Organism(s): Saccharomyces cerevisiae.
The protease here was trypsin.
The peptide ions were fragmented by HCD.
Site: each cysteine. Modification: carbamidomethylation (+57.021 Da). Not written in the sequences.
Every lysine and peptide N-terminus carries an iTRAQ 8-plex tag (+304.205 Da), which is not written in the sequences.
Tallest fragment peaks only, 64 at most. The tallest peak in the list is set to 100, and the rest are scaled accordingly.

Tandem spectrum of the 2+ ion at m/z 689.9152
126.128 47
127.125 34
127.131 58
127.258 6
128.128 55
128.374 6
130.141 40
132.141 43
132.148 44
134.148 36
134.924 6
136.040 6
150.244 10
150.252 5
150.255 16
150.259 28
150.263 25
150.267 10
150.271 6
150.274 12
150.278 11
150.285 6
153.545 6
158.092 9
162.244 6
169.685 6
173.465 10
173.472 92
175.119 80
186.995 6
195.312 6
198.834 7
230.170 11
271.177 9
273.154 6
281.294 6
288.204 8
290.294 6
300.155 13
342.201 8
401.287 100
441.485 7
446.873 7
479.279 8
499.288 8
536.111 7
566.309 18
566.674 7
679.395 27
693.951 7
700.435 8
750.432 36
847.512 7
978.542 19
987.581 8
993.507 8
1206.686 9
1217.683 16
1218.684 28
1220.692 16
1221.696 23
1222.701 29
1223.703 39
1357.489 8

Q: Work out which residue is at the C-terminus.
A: R, that is, arginine.

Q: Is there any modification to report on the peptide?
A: None.

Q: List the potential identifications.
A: SSSLAIDLIR 99%

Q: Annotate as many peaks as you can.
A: 175.119 (y1 +R), 288.204 (y2 +I), 401.287 (y3 +L), 700.435 (y6 +AID), 987.581 (y9 +SSL), 479.279 (b2 +SS), 566.309 (b3 +S), 679.395 (b4 +L), 750.432 (b5 +A), 978.542 (b7 +ID), 158.092 (y1-NH3), 271.177 (y2-NH3), 499.288 (y4-NH3), 300.155 (AID internal), 342.201 (IDL internal)

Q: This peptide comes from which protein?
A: Eukaryotic translation initiation factor 3 subunit J (HCR1, Q05775), residues 173 to 182.

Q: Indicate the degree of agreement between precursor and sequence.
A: The m/z should be 689.9140 in theory, so the error is +1.7 ppm.

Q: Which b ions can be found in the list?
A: b2, b3, b4, b5 and b7.

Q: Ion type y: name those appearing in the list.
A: y1, y2, y3, y6 and y9.